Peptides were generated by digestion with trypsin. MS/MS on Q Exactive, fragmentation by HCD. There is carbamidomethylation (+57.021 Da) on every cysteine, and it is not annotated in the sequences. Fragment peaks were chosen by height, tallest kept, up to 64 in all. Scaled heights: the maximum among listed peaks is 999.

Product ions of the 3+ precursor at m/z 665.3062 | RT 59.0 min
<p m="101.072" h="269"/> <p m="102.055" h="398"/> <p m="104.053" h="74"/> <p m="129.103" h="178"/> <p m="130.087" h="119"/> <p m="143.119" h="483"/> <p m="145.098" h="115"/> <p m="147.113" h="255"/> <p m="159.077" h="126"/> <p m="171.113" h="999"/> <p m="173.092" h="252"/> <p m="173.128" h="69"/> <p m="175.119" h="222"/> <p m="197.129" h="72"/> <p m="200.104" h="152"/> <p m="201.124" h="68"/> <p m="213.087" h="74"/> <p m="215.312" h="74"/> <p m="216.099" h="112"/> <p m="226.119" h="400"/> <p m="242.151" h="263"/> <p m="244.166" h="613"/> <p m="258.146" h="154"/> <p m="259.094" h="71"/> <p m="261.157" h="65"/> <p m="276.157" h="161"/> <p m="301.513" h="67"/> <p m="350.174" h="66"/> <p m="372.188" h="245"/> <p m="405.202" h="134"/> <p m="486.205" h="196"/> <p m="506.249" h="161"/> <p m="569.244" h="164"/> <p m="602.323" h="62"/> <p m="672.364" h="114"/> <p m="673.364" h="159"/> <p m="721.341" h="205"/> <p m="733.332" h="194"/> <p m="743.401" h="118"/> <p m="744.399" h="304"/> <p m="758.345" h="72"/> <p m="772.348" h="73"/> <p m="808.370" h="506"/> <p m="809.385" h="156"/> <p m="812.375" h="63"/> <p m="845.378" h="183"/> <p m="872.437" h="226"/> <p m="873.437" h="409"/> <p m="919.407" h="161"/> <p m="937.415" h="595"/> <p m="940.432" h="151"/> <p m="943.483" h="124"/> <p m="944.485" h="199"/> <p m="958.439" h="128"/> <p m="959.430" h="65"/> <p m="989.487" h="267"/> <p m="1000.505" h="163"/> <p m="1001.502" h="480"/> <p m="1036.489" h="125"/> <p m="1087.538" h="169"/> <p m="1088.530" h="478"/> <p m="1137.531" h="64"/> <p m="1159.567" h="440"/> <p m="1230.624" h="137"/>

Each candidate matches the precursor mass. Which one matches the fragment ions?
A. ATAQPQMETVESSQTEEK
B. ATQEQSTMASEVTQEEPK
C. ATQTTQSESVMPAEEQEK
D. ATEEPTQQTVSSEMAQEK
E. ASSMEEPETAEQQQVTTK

Answer: A
Matched fragment ions of the b and y series: 12 for A, 3 for B, 4 for C, 3 for D and 3 for E.

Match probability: 0.99
Assignments: 937.415 is y8; 808.370 is y7; 226.119 is b3-H2O; 102.055 is immonium E; 101.072 is immonium Q; 147.113 is y1; 173.092 is b2; 372.188 is b4; 721.341 is y6; 486.205 is int PQME; 129.103 is y1-H2O; 506.249 is y4; 276.157 is y2; 919.407 is y8-H2O; 258.146 is y2-H2O; 940.432 is b9-H2O; 405.202 is y3; 958.439 is b9; 1036.489 is y9; 130.087 is y1-NH3; 145.098 is a2; 104.053 is immonium M; 1137.531 is y10
Likely interfering peptide: VAASGAEAAEEVPK [z=2] - 171.113 is b2; 242.151 is b3; 244.166 is y2; 672.364 is y6; 743.401 is y7; 872.437 is y8; 943.483 is y9; 1000.505 is y10; 1087.538 is y11